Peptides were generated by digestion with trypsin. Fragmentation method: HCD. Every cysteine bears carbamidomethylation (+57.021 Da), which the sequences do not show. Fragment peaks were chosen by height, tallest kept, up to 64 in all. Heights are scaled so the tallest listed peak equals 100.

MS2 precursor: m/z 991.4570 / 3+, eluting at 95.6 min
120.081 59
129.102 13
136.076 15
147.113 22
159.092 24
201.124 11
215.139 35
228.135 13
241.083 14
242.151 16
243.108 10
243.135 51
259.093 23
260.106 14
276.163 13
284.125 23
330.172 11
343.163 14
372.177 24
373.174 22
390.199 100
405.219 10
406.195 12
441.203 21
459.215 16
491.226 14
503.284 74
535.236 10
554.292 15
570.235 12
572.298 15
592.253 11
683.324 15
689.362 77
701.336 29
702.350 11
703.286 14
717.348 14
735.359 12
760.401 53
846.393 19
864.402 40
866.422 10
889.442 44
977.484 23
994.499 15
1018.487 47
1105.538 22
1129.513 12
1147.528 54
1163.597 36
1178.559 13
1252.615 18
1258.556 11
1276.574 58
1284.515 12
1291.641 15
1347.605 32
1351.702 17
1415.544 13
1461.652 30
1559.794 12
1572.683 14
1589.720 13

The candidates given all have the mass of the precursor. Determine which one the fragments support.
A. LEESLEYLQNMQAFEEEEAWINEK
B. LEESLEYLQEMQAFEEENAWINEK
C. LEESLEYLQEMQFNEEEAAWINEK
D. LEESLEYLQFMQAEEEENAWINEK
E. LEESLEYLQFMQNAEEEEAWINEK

Final answer: E, LEESLEYLQFMQNAEEEEAWINEK.

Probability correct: 99%
Labelled peaks: imm. F (120.08); y1-H2O (129.10); imm. Y (136.08); y1 (147.11); imm. W (159.09); int. SL (201.12); a2 (215.14); int. IN (228.14); int. EE-H2O (241.08); int. LQ (242.15); int. QN (243.11); b2 (243.14); int. EE (259.09); int. MQ (260.11); b3 (372.18); y3-NH3 (373.17); y3 (390.20); b4-H2O (441.20); y4 (503.28); int. QFMQ (535.24); b5 (572.30); b6-H2O (683.32); y5 (689.36); b6 (701.34); y6 (760.40); b7-H2O (846.39); b7 (864.40); y7 (889.44); b8 (977.48); y8 (1018.49); b9 (1105.54); y9-H2O (1129.51); y9 (1147.53); b10 (1252.62); y10-H2O (1258.56); y10 (1276.57); y11 (1347.61); y12 (1461.65); y13-NH3 (1572.68); y13 (1589.72)
Probably co-isolated: SHCIAEVENDEMPADLPSLAADFVESK (3+), giving y8 (866.42); y11 (1163.60); b11 (1284.52); y15 (1559.79)